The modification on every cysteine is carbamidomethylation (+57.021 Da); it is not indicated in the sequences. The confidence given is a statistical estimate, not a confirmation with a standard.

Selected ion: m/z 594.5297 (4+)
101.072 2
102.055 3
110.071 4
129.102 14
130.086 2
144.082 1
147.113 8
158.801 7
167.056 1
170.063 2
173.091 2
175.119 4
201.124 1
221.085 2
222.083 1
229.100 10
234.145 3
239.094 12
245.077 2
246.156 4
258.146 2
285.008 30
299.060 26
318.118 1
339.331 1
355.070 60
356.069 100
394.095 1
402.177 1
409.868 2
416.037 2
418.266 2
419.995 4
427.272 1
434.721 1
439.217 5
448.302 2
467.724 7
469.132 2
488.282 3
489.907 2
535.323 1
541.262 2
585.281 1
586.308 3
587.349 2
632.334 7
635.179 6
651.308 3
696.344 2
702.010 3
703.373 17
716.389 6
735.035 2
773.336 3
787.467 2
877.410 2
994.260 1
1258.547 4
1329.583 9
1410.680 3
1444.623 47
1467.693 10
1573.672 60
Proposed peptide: RQAQQDRDEMADEVANGNLSK
Certainty: 90%
Modifications: none; Formula: C93H155N33O38S; Calculated mass: 2374.0931 Da; Explained intensity: 33%; Protein: Myosin-14 (MYH14, Q7Z406); Position in protein: 1721-1741; Species: Homo sapiens; Precursor neutral mass: 2374.090 Da; Order not shown by the fragments: R1-M10, N16-L19
Peak annotations:
* 101.072 = imm Q
* 102.055 = imm E
* 129.102 = y1-H2O
* 130.086 = y1-NH3
* 147.113 = y1
* 234.145 = y2
* 632.334 = y6
* 703.373 = y7
* 1258.547 = b10
* 1329.583 = b11
* 1444.623 = b12
* 1573.672 = b13

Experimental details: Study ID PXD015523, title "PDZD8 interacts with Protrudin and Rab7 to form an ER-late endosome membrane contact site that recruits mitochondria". Sampled organism(s): Homo sapiens. Cleavage enzyme: trypsin. Mass spectrometer used: Q Exactive Plus. The software merged each recognised isotope cluster into one peak at charge 1.